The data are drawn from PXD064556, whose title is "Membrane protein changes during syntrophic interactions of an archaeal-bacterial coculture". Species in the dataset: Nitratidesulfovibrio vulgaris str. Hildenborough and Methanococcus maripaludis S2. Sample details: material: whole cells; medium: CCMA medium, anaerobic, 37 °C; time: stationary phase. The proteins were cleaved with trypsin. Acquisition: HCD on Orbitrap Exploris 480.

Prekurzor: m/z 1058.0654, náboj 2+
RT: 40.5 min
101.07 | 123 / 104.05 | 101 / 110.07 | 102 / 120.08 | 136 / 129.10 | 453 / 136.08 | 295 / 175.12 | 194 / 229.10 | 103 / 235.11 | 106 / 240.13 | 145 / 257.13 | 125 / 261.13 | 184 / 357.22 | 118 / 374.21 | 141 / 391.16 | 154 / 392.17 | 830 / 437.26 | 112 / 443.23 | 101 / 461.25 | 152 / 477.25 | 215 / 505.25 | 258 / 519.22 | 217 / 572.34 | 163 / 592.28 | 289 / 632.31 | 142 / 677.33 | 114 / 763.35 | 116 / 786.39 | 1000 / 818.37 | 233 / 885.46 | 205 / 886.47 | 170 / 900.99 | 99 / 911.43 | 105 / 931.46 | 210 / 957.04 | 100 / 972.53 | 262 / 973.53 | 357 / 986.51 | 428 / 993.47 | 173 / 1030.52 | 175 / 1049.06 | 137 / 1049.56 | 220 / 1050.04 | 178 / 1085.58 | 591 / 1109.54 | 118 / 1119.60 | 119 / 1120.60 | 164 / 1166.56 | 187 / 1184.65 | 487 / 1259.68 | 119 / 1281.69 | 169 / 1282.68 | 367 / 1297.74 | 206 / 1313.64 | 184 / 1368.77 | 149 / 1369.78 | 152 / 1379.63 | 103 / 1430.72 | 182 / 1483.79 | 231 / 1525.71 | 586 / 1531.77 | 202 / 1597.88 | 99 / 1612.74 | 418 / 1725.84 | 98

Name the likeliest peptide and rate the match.
DFQQLDALVVTVPHDVYR
Conf.: 90%

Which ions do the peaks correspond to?
mz,ion
101.07,immonium Q
110.07,immonium H
120.08,immonium F
136.08,immonium Y
175.12,y_1
235.11,a_2
391.16,b_3
437.26,y_3
519.22,b_4
632.31,b_5
786.39,y_6
818.37,b_7
885.46,y_7
931.46,b_8
986.51,y_8
1030.52,b_9
1049.06,precursor-H2O^2+
1049.56,precursor-H2O^2+ iso1
1085.58,y_9
1184.65,y_10
1297.74,y_11
1368.77,y_12
1369.78,y_12 iso1
1483.79,y_13

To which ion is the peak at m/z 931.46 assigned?
The m/z 931.46 peak is b_8, meaning the first 8 residues (DFQQLDAL), charge 1+.

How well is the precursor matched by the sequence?
The mass error is +17.3 ppm, as the calculated m/z is 1058.0471.

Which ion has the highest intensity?
Identity of m/z 786.39: y_6 - the last 6 residues (PHDVYR), charge 1+.